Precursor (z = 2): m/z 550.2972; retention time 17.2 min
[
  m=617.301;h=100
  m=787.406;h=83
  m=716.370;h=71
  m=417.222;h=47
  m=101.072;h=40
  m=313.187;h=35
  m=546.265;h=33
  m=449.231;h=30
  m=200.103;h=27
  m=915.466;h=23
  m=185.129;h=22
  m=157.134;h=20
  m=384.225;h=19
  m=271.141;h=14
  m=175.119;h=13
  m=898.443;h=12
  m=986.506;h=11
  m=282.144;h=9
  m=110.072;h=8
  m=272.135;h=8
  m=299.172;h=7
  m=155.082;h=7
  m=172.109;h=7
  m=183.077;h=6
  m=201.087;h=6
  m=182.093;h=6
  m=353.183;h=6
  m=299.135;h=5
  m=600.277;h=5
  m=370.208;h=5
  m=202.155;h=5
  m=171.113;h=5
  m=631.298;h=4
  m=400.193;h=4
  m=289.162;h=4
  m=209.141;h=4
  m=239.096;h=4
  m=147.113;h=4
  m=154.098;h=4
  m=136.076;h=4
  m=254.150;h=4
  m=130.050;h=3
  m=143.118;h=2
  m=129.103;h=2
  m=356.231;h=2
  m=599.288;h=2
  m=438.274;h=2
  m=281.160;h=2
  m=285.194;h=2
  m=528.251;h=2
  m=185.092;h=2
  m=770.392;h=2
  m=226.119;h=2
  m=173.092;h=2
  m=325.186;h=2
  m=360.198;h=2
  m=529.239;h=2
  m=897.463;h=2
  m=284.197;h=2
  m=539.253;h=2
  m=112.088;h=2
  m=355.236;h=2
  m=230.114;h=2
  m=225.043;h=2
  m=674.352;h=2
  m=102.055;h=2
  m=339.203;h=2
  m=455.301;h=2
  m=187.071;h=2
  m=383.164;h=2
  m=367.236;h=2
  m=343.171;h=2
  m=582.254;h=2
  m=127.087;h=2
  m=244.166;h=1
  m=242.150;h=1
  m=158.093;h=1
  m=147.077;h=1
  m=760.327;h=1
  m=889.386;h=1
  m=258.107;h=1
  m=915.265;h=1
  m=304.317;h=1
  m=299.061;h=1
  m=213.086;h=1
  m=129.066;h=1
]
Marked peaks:
175.119: y1 +R
289.162: y2 +N
360.198: y3 +A
417.222: y4 +G
546.265: y5 +E
617.301: y6 +A
716.370: y7 +V
787.406: y8 +A
915.466: y9 +Q
986.506: y10 +A
185.129: b2 +LA
313.187: b3 +Q
384.225: b4 +A
158.093: y1-NH3
272.135: y2-NH3
343.171: y3-NH3
400.193: y4-NH3
528.251: y5-H2O
529.239: y5-NH3
599.288: y6-H2O
600.277: y6-NH3
897.463: y9-H2O
898.443: y9-NH3
449.231: y9-H2O²⁺
157.134: a2
285.194: a3
356.231: a4
129.066: int GA
143.118: int AV-CO
171.113: int AV
172.109: int AQ-CO
173.092: int AE-CO
183.077: int AE-H2O
187.071: int EG
200.103: int AQ
201.087: int AE
242.150: int AVA
258.107: int AEG
271.141: int AQA
299.172: int QAV
370.208: int AQAV
101.072: imm(Q)
102.055: imm(E)
112.088: imm(R-NH3)
Matches:
#1 LAQAVAEGANR, 99%
Monoisotopic mass: 1098.5782 Da | Mass error: +1.5 ppm | Share of listed intensity explained: 85% | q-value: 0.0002 | Order not shown by the fragments: none

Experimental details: Proteins were digested with trypsin. Acquired on Q Exactive.